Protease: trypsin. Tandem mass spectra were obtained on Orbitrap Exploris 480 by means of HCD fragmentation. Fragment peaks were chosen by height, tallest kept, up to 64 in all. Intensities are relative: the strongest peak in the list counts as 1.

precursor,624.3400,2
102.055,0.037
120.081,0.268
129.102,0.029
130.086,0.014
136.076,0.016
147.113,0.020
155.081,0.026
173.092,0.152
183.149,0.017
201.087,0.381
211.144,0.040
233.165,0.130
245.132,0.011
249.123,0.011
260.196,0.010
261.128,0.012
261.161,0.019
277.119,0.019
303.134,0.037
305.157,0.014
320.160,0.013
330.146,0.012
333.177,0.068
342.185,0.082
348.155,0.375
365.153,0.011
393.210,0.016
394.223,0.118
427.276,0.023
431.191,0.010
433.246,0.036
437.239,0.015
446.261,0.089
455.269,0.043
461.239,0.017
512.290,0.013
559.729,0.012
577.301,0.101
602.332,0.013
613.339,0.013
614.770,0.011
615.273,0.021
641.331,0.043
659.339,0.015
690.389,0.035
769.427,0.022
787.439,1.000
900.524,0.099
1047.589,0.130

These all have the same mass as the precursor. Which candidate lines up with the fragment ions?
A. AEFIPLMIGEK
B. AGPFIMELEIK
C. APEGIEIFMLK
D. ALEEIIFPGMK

(A)
b and y ions matched in the spectrum: 12 for A, 2 for B, 2 for C and 1 for D.

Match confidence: 99%
Explained peaks: 102.055 [Imm-E] | 120.081 [Imm-F] | 129.102 [y1-H2O] | 130.086 [y1-NH3] | 147.113 [y1] | 173.092 [a2] | 183.149 [internal IP-CO] | 201.087 [b2] | 211.144 [internal IP] | 233.165 [internal FI-CO] | 245.132 [internal LM] | 249.123 [internal EF-CO] | 261.161 [internal FI] | 277.119 [internal EF] | 320.160 [a3] | 330.146 [b3-H2O] | 333.177 [y3] | 342.185 [internal PLM] | 348.155 [b3] | 394.223 [y7 2+] | 433.246 [a4] | 446.261 [y4] | 455.269 [internal IPLM] | 461.239 [b4] | 512.290 [internal PLMIG] | 577.301 [y5] | 641.331 [internal PLMIGE] | 690.389 [y6] | 769.427 [y7-H2O] | 787.439 [y7] | 900.524 [y8] | 1047.589 [y9]